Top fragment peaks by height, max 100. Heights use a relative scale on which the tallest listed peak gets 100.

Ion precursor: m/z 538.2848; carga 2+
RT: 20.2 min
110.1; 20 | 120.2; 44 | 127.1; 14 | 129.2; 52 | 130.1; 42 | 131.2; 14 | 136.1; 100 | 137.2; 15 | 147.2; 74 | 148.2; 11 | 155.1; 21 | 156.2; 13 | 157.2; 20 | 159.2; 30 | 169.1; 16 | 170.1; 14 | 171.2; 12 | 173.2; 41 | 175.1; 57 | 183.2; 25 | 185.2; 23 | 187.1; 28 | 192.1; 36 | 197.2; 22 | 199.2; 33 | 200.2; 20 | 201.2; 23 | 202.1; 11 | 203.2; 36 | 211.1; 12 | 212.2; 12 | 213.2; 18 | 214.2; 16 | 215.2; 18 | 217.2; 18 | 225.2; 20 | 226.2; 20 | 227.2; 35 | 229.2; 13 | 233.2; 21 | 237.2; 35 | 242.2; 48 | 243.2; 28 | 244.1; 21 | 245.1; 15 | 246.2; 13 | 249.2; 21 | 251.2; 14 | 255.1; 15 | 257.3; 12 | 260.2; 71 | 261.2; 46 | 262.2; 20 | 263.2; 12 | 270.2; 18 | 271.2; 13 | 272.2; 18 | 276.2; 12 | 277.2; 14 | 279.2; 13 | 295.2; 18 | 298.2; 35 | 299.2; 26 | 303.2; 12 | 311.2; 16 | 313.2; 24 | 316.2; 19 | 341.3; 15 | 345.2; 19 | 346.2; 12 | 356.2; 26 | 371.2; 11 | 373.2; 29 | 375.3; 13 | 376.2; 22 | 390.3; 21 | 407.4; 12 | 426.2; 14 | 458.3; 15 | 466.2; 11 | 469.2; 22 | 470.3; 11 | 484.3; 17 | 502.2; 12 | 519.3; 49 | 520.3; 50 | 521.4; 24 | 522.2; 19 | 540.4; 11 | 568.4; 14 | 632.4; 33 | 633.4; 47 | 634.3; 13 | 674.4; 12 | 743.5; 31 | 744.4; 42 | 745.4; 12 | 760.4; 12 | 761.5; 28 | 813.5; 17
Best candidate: DSIQIGSDLK
Probability correct: 99%
PTMs: none
Elemental formula: C45H78N12O18
Matched intensity: 23%
Cleavages seen: 7 of 9
Protein: Lysosomal aspartic protease (409341, A0A7M7R743)
Location: 250-259
Species: Apis mellifera
Residues the ladder does not order: D1-S2, G6-S7
Peaks accounted for:
147.2 y1
260.2 y2
375.3 y3
519.3 y5
632.4 y6
760.4 y7
203.2 b2
316.2 b3
129.2 y1-H2O
242.2 y2-H2O
185.2 b2-H2O
298.2 b3-H2O
426.2 b4-H2O
175.1 a2

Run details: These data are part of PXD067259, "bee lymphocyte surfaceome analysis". Taxon: Apis mellifera. Experimental condition: material: hemocytes; extract: cell-surface tryptic shaving peptides. Proteolysis was carried out with trypsin. Spectra were acquired by HCD fragmentation; the instrument was Orbitrap Exploris 240. Fragments were measured at unit resolution, so match them within 0.5 m/z.